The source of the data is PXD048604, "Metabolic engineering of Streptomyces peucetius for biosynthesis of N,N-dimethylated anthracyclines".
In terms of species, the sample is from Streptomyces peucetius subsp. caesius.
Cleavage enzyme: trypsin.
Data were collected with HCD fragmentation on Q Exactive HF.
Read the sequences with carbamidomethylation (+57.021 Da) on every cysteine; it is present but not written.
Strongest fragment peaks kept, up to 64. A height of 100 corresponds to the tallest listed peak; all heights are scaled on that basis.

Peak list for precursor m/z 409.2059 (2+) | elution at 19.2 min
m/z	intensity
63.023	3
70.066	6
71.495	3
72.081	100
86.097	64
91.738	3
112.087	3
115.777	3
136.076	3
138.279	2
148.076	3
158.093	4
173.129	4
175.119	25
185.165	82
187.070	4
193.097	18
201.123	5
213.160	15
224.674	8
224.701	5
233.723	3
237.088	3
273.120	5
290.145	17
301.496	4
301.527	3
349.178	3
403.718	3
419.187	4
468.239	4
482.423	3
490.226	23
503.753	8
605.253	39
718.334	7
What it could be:
- VLDAEDR, 0.99
Calculated monoisotopic mass: 816.3977 Da
Intensity explained: 80%
Cleavages seen: 6 of 6
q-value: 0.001
From protein: VOC family protein (OGH68_13965, A0ABY6I6L4)
Protein's organism: Streptomyces peucetius
Precursor neutral mass: 816.397 Da
Peak assignments:
72.081: V immonium
86.097: L/I immonium
112.087: R-NH3 immonium
158.093: y1-NH3
175.119: y1
185.165: a2
187.070: int DA
213.160: b2
273.120: y2-NH3
290.145: y2
419.187: y3
490.226: y4
605.253: y5
718.334: y6